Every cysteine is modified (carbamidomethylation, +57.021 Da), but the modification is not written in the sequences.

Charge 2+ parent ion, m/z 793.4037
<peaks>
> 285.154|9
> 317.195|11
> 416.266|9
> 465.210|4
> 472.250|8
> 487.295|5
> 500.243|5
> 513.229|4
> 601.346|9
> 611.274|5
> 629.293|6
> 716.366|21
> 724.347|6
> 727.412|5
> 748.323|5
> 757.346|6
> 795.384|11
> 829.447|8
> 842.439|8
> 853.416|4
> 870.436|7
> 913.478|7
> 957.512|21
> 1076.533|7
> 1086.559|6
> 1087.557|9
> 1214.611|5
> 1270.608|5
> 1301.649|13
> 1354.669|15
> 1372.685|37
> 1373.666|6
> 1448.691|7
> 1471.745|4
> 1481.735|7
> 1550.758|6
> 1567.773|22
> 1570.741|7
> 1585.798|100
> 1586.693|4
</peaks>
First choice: NVASQEQLDNAVAAR - very strong, 99%
Modified residues: none
Molecular formula: C64H108N22O25
Calculated mass: 1584.7856 Da
Error: +4.6 ppm
Explained intensity: 72%
Bonds covered: 12 of 14
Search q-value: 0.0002
Precursor neutral mass: 1584.793 Da
Identified fragments:
* 317.195 = y3+ +AAR
* 416.266 = y4+ +V
* 487.295 = y5+ +A
* 601.346 = y6+ +N
* 716.366 = y7+ +D
* 829.447 = y8+ +L
* 957.512 = y9+ +Q
* 1086.559 = y10+ +E
* 1214.611 = y11+ +Q
* 1301.649 = y12+ +S
* 1372.685 = y13+ +A
* 1471.745 = y14+ +V
* 285.154 = b3+ +NVA
* 500.243 = b5+ +SQ
* 629.293 = b6+ +E
* 757.346 = b7+ +Q
* 870.436 = b8+ +L
* 1354.669 = y13-H2O+
* 611.274 = b6-H2O+
* 853.416 = b8-NH3+
* 472.250 = a5+
* 842.439 = a8+
* 1585.798 = precursor+

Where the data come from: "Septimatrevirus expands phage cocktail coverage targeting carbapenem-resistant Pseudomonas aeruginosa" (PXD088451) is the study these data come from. Proteolytic enzyme: trypsin. The measurements were made on timsTOF HT.